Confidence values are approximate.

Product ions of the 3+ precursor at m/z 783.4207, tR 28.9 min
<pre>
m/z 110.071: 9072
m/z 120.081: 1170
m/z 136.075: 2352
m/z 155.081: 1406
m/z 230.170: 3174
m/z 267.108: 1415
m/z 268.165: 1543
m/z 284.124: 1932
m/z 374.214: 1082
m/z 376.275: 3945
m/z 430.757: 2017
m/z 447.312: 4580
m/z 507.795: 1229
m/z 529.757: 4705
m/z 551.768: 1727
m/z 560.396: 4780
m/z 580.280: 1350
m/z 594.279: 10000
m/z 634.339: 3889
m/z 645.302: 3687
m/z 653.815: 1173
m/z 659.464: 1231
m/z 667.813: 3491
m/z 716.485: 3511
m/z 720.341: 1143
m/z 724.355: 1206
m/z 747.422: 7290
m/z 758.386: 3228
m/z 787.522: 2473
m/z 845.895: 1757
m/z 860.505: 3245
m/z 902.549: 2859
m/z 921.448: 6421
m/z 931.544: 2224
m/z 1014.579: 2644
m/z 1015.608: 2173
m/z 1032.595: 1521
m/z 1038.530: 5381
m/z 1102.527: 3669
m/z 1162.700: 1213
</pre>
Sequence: [+229.1629]-QFEILATLTPGEVQAAM[+15.9949]QR, 90%
Modifications: a TMT 6/10/11-plex tag on the N-terminus and oxidation on M17; Precursor error: -0.3 ppm; Intensity explained: 32%; Bond coverage: 7 of 18; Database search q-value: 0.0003
Assigned peaks: {"720.341": "y6", "1102.527": "y10", "551.768": "y10++", "634.339": "b3", "747.422": "b4", "860.505": "b5", "931.544": "b6", "1032.595": "b7", "1038.530": "y10-CH4SO", "1014.579": "b7-H2O", "284.124": "int PGE", "120.081": "immonium F", "230.170": "cleaved tag"}

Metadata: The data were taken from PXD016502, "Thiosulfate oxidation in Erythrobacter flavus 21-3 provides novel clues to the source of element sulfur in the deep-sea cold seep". Species: Qipengyuania flava. Cells lysed in 8 M urea with sonication, reduced, alkylated and digested with trypsin; TMT labelled; high-pH reversed-phase fractionation into 18 fractions; nanoLC-MS/MS on a Q Exactive Plus with an EASY-nLC 1000. Recorded for this sample: strain: 21-3; genome: CP032228; material: cells; genotype: wild type; medium: 2216E marine broth in artificial seawater. Protease used: trypsin. Spectra from Q Exactive Plus, fragmentation method HCD.